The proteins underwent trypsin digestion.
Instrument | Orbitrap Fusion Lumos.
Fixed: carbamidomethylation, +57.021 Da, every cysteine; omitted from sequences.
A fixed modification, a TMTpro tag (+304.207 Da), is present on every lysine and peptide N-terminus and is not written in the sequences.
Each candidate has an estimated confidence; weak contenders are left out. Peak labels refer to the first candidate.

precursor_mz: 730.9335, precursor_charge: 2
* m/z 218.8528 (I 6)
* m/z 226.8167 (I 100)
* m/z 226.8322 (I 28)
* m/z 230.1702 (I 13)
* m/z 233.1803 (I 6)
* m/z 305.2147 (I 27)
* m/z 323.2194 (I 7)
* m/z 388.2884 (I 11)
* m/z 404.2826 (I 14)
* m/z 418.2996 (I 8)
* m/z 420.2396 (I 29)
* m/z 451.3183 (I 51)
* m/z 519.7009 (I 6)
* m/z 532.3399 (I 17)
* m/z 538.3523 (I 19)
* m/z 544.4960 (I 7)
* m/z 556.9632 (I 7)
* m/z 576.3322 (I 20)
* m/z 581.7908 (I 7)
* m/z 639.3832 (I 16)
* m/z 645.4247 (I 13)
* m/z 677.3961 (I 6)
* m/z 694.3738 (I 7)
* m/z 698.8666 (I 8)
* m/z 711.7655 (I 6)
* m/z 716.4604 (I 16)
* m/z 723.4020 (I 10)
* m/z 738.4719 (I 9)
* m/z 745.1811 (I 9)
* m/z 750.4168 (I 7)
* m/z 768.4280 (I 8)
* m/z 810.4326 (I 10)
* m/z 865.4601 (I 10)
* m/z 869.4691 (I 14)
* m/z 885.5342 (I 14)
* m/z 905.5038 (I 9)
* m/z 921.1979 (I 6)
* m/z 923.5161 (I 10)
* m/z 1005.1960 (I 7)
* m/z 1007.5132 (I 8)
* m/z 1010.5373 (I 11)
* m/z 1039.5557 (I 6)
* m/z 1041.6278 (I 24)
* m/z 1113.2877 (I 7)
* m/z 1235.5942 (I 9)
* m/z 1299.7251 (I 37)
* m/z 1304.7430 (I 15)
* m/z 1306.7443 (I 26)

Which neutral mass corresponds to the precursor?
Neutral mass = 2 × (m/z − 1.00728) = 1459.852 Da.

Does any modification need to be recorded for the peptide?
Yes, record deamidation on N1.

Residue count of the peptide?
It has 8 residues.

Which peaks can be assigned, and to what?
mz,ion
451.32,y1 +K
538.35,y2 +S
738.47,y4 +SI
885.53,y5 +F
1041.63,y7 +GV
420.24,b1 +N(+0.98)
576.33,b3 +GV
723.40,b4 +F
810.43,b5 +S
923.52,b6 +I
1010.54,b7 +S
905.50,b6-H2O
305.21,intact tag

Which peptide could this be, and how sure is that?
N(+0.98)GVFSISK 99%

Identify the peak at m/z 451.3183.
m/z 451.3183: y1, the last residue (K), charge 1+.

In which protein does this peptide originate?
Methyltransferase (Bd1206, Q6MNN8), residues 439 to 446.